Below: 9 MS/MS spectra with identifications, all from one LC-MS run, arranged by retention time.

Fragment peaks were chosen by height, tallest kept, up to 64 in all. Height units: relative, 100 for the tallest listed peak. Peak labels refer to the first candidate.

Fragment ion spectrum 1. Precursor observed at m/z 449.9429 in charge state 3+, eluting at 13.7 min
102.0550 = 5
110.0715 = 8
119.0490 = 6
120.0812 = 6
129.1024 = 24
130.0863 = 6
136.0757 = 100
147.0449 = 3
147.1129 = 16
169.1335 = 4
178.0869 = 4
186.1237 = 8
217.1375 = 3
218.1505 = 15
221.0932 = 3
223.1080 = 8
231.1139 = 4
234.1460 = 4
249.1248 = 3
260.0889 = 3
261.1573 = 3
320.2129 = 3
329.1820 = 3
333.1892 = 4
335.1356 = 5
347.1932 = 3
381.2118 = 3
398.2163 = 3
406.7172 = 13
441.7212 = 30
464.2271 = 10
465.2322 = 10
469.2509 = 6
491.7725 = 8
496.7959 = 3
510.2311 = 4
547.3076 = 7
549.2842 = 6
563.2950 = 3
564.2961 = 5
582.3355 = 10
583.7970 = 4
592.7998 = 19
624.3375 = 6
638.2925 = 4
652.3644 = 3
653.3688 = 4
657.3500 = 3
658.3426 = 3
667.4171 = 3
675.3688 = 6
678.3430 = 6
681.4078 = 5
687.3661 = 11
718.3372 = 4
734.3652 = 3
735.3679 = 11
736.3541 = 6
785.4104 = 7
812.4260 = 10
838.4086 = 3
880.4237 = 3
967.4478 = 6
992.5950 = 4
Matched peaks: 110.0715: immonium H; 129.1024: y1-H2O; 130.0863: y1-NH3; 147.1129: y1; 261.1573: y2; 398.2163: y3; 469.2509: y4; 496.7959: y9++; 582.3355: y5; 667.4171: b6; 681.4078: y6; 992.5950: y9
Suggested sequence: VQKPTLVLAHNK
Reliability: fairly high
Species: Cellulophaga lytica
Likely co-fragmented peptide: YGNVMASR [z=2] - 221.0932: b2; 333.1892: y3; 335.1356: b3; 464.2271: y4; 563.2950: y5; 734.3652: y7

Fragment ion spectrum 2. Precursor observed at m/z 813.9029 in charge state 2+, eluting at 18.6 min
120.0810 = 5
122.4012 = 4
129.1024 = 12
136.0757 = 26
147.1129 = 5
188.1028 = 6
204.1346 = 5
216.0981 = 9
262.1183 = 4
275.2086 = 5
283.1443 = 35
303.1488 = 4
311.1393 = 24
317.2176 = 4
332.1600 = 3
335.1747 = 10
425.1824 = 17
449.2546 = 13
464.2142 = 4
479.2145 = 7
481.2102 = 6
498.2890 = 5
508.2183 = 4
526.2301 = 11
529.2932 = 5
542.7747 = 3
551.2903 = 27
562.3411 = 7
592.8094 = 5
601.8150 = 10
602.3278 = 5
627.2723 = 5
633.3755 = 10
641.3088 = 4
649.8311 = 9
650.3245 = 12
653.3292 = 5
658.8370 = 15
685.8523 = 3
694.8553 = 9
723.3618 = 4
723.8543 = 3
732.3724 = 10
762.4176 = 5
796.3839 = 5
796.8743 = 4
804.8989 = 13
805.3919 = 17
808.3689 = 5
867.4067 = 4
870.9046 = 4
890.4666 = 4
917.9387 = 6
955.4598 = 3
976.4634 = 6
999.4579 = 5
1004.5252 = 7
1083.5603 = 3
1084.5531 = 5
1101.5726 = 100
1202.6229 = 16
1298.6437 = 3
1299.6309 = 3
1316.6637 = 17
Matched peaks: 120.0810: immonium F; 129.1024: y1-H2O; 136.0757: immonium Y; 147.1129: y1; 188.1028: int(NT-CO); 216.0981: int(NT); 262.1183: int(FN); 275.2086: y2; 283.1443: a2; 303.1488: int(C[+71.0371]K); 311.1393: b2; 425.1824: b3; 449.2546: y3; 508.2183: b4-H2O; 526.2301: b4; 542.7747: y9-NH3++; 551.2903: y9++; 562.3411: y4; 592.8094: y10-H2O++; 601.8150: y10++; 633.3755: y5; 649.8311: y11-H2O++; 650.3245: y11-NH3++; 653.3292: int(PNQEAL); 658.8370: y11++; 723.3618: y12-H2O++; 723.8543: y12-NH3++; 732.3724: y12++; 762.4176: y6; 804.8989: prec-H2O++; 805.3919: prec-NH3++; 1004.5252: y8; 1083.5603: y9-H2O; 1084.5531: y9-NH3; 1101.5726: y9; 1202.6229: y10; 1298.6437: y11-H2O; 1299.6309: y11-NH3; 1316.6637: y11
Suggested sequence: YFNTPNQEALC[+71.0371]KK
Reliability: fairly high
Species: Cellulophaga lytica

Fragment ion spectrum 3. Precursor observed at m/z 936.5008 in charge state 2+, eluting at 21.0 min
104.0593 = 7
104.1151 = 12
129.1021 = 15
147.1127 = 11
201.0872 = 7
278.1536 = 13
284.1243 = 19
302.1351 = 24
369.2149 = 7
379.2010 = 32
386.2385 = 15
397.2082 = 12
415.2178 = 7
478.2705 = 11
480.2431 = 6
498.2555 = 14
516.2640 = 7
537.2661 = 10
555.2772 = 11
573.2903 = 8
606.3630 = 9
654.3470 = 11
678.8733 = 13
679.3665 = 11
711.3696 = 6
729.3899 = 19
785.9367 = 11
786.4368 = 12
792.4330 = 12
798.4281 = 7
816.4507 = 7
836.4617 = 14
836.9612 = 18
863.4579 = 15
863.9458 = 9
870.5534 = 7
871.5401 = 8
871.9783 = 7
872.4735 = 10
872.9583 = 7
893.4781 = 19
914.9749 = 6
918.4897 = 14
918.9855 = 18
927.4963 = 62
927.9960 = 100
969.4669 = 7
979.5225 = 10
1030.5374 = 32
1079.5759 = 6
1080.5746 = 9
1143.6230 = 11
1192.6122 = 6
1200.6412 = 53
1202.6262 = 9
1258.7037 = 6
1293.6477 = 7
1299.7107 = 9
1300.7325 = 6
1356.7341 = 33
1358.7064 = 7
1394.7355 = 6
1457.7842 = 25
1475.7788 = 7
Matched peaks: 129.1021: y1-H2O; 147.1127: y1; 201.0872: b2; 278.1536: y2; 284.1243: b3-H2O; 302.1351: b3; 379.2010: y3; 397.2082: b4-H2O; 415.2178: b4; 478.2705: y4; 498.2555: b5-H2O; 516.2640: b5; 555.2772: b6-H2O; 573.2903: b6; 606.3630: y5; 654.3470: b7-H2O; 678.8733: y13++; 711.3696: b8-H2O; 785.9367: y15++; 786.4368: y15++ 13C; 792.4330: y7; 836.4617: y16++; 836.9612: y16++ 13C; 863.4579: b17++; 871.9783: y17++; 872.4735: y17++ 13C; 893.4781: y8; 927.4963: prec-H2O++; 927.9960: prec-NH3++; 979.5225: b10; 1030.5374: y9; 1080.5746: b11; 1143.6230: y10; 1200.6412: y11; 1299.7107: y12; 1356.7341: y13; 1394.7355: b14; 1457.7842: y14; 1475.7788: b15-H2O
Suggested sequence: EATLTGVGLHTGEKVTMK
Reliability: high
Species: Cellulophaga lytica

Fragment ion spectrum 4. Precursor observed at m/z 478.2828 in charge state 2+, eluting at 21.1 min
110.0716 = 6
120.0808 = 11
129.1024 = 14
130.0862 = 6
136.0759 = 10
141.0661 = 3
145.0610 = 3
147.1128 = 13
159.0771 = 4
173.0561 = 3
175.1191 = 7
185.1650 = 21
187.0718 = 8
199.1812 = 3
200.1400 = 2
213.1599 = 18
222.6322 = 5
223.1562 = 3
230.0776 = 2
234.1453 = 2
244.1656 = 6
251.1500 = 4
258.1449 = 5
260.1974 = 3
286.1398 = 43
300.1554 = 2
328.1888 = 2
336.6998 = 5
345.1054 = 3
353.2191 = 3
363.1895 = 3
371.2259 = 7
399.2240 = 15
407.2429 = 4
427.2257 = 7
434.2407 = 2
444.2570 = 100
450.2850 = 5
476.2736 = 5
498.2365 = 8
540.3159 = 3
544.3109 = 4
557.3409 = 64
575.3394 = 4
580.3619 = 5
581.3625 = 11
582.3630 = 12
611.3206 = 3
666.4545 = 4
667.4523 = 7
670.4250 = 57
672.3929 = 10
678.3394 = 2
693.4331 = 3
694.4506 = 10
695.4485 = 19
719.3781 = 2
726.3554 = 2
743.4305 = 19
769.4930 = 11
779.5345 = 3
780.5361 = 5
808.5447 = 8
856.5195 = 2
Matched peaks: 159.0771: a2; 175.1191: y1; 185.1650: int(VI-CO); 187.0718: b2; 213.1599: int(VI); 222.6322: y4++; 258.1449: a3; 286.1398: b3; 328.1888: int(DVI); 399.2240: b4; 427.2257: y4-NH3; 444.2570: y4; 540.3159: y5-NH3; 557.3409: y5; 670.4250: y6; 769.4930: y7
Suggested sequence: ADVIIPATR
Reliability: high
Species: Cellulophaga lytica

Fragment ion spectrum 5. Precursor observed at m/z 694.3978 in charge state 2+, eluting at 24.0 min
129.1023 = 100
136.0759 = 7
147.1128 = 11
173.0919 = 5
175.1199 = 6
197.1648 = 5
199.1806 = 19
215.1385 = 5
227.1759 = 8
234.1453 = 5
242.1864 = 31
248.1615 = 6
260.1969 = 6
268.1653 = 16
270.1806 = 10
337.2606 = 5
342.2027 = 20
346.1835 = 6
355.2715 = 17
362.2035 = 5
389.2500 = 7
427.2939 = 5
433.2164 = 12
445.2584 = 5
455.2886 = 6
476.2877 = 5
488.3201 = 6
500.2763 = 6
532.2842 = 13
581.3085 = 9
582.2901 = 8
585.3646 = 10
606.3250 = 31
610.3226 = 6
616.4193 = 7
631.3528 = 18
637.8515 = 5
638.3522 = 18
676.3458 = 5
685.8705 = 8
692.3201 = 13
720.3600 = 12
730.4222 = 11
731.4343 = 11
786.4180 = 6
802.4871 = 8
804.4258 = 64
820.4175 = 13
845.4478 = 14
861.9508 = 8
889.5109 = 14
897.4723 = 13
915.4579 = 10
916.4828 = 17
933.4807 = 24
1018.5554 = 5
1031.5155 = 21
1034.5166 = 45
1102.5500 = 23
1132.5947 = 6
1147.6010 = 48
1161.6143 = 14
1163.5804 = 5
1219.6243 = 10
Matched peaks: 129.1023: y1-H2O; 147.1128: y1; 199.1806: a2; 227.1759: b2; 248.1615: y2; 342.2027: b3; 427.2939: a4; 455.2886: b4; 581.3085: y10++; 637.8515: y11++; 692.3201: y6; 820.4175: y7; 916.4828: y8-NH3; 1161.6143: y10
Suggested sequence: LIDILKSNNETK
Reliability: high
Species: Cellulophaga lytica

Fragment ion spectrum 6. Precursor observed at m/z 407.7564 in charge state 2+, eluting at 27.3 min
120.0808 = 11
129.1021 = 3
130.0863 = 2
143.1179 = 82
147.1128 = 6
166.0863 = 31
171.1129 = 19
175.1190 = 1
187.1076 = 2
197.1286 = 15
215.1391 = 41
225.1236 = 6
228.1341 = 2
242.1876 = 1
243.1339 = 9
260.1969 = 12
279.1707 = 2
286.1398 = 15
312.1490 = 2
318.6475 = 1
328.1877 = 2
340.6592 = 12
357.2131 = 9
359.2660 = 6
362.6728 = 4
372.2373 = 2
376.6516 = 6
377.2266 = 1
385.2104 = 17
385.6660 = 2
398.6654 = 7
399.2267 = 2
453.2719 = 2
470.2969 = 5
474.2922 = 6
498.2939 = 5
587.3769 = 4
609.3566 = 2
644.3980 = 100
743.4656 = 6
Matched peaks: 129.1021: y1-H2O; 130.0863: y1-NH3; 143.1179: a2; 147.1128: y1; 171.1129: b2; 228.1341: b3; 242.1876: y2-H2O; 260.1969: y2; 286.1398: int(GLD); 328.1877: int(LDV); 359.2660: y3; 372.2373: y7++; 385.2104: int(VGLD); 474.2922: y4; 587.3769: y5; 644.3980: y6; 743.4656: y7
Suggested sequence: AVGLDVLK
Reliability: high
Species: Cellulophaga lytica

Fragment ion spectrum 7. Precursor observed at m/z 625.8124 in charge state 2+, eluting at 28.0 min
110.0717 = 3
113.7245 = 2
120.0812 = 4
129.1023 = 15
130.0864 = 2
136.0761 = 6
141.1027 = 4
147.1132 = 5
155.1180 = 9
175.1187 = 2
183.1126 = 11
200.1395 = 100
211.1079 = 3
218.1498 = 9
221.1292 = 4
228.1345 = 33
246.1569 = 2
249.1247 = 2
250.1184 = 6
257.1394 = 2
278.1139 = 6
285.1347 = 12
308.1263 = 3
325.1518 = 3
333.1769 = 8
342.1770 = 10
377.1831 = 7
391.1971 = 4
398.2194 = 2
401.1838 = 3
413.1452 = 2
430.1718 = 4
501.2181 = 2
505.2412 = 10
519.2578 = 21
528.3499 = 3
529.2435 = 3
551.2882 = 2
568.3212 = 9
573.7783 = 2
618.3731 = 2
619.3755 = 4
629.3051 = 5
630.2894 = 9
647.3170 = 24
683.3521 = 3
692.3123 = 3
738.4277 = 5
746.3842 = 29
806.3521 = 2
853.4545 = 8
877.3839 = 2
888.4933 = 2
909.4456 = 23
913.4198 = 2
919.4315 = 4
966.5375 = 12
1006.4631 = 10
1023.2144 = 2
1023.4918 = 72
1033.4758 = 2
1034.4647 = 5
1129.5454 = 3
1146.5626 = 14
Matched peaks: 129.1023: y1-H2O; 130.0864: y1-NH3; 136.0761: immonium Y; 147.1132: y1; 200.1395: a2; 211.1079: b2-NH3; 218.1498: y2; 228.1345: b2; 250.1184: int(NY-CO); 278.1139: int(NY); 325.1518: b3-NH3; 333.1769: y3; 342.1770: b3; 377.1831: int(NYV); 391.1971: int(INY); 430.1718: int(QWD); 505.2412: b4; 519.2578: y4; 529.2435: int(VQWD); 629.3051: y5-H2O; 630.2894: y5-NH3; 647.3170: y5; 746.3842: y6; 909.4456: y7; 1006.4631: y8-NH3; 1023.4918: y8; 1033.4758: b8
Suggested sequence: NINYVQWDAK
Reliability: high
Species: Cellulophaga lytica

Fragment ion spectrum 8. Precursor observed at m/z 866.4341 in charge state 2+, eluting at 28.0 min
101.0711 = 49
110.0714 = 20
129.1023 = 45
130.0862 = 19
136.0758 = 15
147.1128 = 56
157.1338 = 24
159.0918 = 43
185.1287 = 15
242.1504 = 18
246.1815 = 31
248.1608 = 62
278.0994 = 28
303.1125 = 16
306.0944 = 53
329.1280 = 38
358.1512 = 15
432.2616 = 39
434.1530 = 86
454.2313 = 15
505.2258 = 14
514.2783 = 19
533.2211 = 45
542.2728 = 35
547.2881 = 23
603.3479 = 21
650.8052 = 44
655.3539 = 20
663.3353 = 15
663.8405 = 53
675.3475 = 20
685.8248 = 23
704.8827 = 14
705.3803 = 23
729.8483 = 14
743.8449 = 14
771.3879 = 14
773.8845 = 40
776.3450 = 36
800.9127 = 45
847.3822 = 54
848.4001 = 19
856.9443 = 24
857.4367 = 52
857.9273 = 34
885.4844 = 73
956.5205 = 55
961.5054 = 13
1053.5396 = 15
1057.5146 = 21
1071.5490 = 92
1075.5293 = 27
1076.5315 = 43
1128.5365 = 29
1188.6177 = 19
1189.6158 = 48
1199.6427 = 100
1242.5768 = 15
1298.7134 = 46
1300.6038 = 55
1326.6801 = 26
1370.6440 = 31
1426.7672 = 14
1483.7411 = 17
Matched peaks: 101.0711: immonium Q; 129.1023: y1-H2O; 130.0862: y1-NH3; 147.1128: y1; 159.0918: immonium W; 242.1504: int(IQ); 246.1815: y2; 278.0994: a2; 303.1125: int(C[+71.0371]Q); 306.0944: b2; 432.2616: y3; 434.1530: b3; 454.2313: int(PIQD); 505.2258: a4; 533.2211: b4; 547.2881: y4; 650.8052: b11++; 675.3475: y5; 704.8827: y12-H2O++; 705.3803: y12-NH3++; 743.8449: b12++; 776.3450: b6; 800.9127: y13++; 847.3822: b7; 857.9273: prec-NH3++; 885.4844: y7; 956.5205: y8; 1053.5396: y9-H2O; 1057.5146: b9; 1071.5490: y9; 1199.6427: y10; 1298.7134: y11; 1300.6038: b11; 1426.7672: y12
Suggested sequence: MC[+71.0371]QVKDAPIQDWVK
Reliability: fairly high
Species: Cellulophaga lytica

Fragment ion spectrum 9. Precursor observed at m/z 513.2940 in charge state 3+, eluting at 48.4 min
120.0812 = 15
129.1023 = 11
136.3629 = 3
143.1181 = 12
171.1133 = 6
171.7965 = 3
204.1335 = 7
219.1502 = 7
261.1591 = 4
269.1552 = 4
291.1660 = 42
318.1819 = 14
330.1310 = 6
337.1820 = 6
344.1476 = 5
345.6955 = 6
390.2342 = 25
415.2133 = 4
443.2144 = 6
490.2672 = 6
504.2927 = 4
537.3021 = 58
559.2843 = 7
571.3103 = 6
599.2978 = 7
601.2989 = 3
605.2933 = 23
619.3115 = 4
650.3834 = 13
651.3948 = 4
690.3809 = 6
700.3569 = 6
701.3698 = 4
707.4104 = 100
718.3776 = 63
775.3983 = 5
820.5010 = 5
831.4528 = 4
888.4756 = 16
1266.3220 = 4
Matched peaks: 120.0812: immonium F; 129.1023: y1-H2O; 143.1181: int(IG-CO); 171.1133: int(IG); 204.1335: y2; 261.1591: int(IF); 269.1552: y5++; 291.1660: y3; 318.1819: int(GIF); 330.1310: int(VDD); 344.1476: int(DDL); 345.6955: y7-NH3++; 390.2342: y4; 443.2144: int(VDDL); 490.2672: b4; 537.3021: y5; 605.2933: b5; 650.3834: y6; 690.3809: y7-NH3; 700.3569: b6-H2O; 707.4104: y7; 718.3776: b6; 820.5010: y8; 831.4528: b7; 888.4756: b8
Suggested sequence: FKVDDLIGIFVSGK
Reliability: high
Species: Cellulophaga lytica

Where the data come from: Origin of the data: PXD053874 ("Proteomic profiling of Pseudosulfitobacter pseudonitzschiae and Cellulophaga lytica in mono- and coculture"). Species listed for the study: Cellulophaga lytica and Pseudosulfitobacter pseudonitzschiae. Digestion: trypsin. MS instrument: Orbitrap Exploris 480 | fragmentation: HCD.